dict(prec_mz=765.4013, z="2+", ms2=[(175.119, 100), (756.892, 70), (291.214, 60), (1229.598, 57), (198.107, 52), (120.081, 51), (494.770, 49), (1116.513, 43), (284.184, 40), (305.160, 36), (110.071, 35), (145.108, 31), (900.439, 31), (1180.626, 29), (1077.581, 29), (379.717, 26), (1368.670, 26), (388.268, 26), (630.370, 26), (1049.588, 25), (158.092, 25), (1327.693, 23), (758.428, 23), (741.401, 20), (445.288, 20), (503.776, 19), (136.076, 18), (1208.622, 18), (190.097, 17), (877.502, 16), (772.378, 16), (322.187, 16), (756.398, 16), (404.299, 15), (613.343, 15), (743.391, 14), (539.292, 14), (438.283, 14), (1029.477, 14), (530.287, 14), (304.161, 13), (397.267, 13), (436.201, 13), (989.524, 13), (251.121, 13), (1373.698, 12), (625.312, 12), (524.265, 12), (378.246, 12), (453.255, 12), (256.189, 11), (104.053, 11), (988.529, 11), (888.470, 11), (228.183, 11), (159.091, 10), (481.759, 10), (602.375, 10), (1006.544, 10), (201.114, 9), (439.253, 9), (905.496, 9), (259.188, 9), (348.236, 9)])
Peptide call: [iTRAQ4plex]-RISEQFTAMFR
Posterior probability: 0.99
Could also be: none found
Modifications: an iTRAQ 4-plex tag on the N-terminus
Theoretical neutral mass: 1528.7942 Da
Matched intensity: 66%
Backbone bonds with an ion: 10 of 10
Measured neutral mass: 1528.788 Da
Order not shown by the fragments: none
Matched peaks: {"immonium M": 104.053, "immonium F": 120.081, "intact tag": 145.108, "y1-NH3": 158.092, "y1": 175.119, "y2-NH3": 305.160, "y2": 322.187, "b5(2+)": 379.717, "b2-NH3": 397.267, "y3-NH3": 436.201, "b6(2+)": 453.255, "b7-H2O(2+)": 494.770, "b7(2+)": 503.776, "y4": 524.265, "b8-H2O(2+)": 530.287, "b8(2+)": 539.292, "a4": 602.375, "b4-NH3": 613.343, "y5": 625.312, "b4": 630.370, "b5-NH3": 741.401, "precursor-H2O(2+)": 756.398, "precursor-NH3(2+)": 756.892, "b5": 758.428, "y6": 772.378, "a6": 877.502, "b6-NH3": 888.470, "y7": 900.439, "b6": 905.496, "b7-H2O": 988.529, "b7-NH3": 989.524, "b7": 1006.544, "y8": 1029.477, "a8": 1049.588, "b8": 1077.581, "y9": 1116.513, "a9": 1180.626, "b9": 1208.622, "y10": 1229.598}

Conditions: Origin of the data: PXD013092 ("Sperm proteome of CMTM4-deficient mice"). The sample comes from Mus musculus. Experimental condition: material: sperm; itraq mix: Cmtm4 knockout and wild type. Proteins were cut into peptides with trypsin. MS/MS acquired on Q Exactive.